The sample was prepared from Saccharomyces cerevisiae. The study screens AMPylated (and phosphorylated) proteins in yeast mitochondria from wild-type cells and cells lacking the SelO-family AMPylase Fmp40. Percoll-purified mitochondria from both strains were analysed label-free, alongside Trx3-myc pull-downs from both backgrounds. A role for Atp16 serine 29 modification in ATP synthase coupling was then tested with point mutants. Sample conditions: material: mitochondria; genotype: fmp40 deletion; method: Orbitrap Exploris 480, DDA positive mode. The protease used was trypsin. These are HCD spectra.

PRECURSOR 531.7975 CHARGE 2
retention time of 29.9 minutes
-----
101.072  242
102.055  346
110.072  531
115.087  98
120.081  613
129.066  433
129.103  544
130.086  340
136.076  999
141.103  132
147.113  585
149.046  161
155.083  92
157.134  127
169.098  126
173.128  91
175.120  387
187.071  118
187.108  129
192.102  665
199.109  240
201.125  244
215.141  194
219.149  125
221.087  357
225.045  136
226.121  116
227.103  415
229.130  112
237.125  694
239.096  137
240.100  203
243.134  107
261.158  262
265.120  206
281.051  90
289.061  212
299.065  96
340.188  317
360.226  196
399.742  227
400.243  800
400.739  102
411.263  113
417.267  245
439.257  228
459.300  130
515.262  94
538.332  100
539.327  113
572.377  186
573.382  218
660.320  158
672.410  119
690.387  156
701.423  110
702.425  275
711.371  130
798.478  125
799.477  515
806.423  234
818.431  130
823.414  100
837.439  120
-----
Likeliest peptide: YTPELVVNK
Assignment confidence: firm
Molecular formula: C49H79N11O15
Bond coverage: 7 of 8
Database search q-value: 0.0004
Protein's organism: Saccharomyces cerevisiae
Measured neutral mass: 1061.580 Da
Order taken from the database: Y1-T2
Interpreted peaks: 102.06 [E immonium]; 129.10 [y1-H2O]; 130.09 [y1-NH3]; 136.08 [Y immonium]; 147.11 [y1]; 237.13 [a2]; 261.16 [y2]; 265.12 [b2]; 340.19 [PEL internal]; 360.23 [y3]; 399.74 [y7²⁺]; 439.26 [PELV internal]; 459.30 [y4]; 572.38 [y5]; 701.42 [y6]; 798.48 [y7]